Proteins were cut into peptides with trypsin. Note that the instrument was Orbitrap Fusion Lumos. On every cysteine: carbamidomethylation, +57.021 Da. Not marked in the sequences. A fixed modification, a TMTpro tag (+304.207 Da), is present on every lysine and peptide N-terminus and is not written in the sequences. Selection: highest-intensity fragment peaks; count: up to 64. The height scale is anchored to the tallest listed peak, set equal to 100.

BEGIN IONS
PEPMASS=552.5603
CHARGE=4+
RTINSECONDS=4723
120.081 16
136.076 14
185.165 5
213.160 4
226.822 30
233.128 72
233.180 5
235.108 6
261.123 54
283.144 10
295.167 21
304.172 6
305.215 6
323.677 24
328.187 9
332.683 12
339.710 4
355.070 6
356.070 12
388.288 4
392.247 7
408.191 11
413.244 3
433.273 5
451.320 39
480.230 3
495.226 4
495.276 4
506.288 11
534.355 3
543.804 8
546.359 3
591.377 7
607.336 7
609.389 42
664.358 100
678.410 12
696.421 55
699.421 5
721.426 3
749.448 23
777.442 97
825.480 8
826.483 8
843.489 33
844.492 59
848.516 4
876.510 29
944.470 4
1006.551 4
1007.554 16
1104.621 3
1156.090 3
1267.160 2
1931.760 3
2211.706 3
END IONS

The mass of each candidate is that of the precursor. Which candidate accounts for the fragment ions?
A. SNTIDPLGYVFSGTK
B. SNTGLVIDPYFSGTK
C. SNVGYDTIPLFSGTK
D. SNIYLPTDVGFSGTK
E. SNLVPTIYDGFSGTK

B; SNTGLVIDPYFSGTK. The counts of b and y ions that match are 7 for A, 12 for B, 6 for C, 6 for D and 6 for E.

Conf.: 0.99
Labelled peaks:
m/z 120.08: imm(F)
m/z 136.08: imm(Y)
m/z 185.17: LV-CO internal
m/z 213.16: LV internal
m/z 233.13: PY-CO internal
m/z 235.11: FS internal
m/z 261.12: PY internal
m/z 305.22: cleaved tag
m/z 328.19: VID internal
m/z 339.71: y4-H2O++
m/z 392.25: b1
m/z 408.19: PYF internal
m/z 413.24: y5-H2O++
m/z 451.32: y1
m/z 495.23: PYFS internal
m/z 506.29: b2
m/z 534.36: y2-H2O
m/z 591.38: y3-H2O
m/z 607.34: b3
m/z 609.39: y3
m/z 664.36: b4
m/z 678.41: y4-H2O
m/z 696.42: y4
m/z 749.45: a5
m/z 777.44: b5
m/z 825.48: y5-H2O
m/z 826.48: y5-H2O isotope
m/z 843.49: y5
m/z 848.52: a6
m/z 876.51: b6
m/z 1006.55: y6
m/z 1104.62: b8